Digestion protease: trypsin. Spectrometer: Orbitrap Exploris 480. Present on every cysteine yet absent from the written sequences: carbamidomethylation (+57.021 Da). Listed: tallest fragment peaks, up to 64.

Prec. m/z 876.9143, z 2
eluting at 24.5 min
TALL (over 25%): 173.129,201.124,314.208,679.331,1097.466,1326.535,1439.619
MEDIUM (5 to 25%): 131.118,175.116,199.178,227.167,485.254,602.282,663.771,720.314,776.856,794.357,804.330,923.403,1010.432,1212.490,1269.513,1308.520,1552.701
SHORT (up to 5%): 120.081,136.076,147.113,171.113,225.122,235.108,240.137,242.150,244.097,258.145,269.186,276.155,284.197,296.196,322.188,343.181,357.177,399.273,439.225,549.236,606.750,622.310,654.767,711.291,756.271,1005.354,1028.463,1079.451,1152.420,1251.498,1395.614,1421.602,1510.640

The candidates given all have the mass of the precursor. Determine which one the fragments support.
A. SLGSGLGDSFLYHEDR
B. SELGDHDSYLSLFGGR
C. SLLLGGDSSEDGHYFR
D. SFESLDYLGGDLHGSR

C, namely SLLLGGDSSEDGHYFR.

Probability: 99%
Fragment assignments: 120.081 immonium F; 136.076 immonium Y; 171.113 LG internal; 173.129 a2; 201.124 b2; 284.197 LLG internal; 296.196 b3-H2O; 314.208 b3; 322.188 y2; 485.254 y3; 549.236 y9^2; 606.750 y10^2; 622.310 y4; 654.767 y12-H2O^2; 663.771 y12^2; 679.331 y5; 720.314 y13^2; 776.856 y14^2; 794.357 y6; 923.403 y7; 1010.432 y8; 1079.451 y9-H2O; 1097.466 y9; 1212.490 y10; 1251.498 y11-H2O; 1269.513 y11; 1308.520 y12-H2O; 1326.535 y12; 1421.602 y13-H2O; 1439.619 y13; 1552.701 y14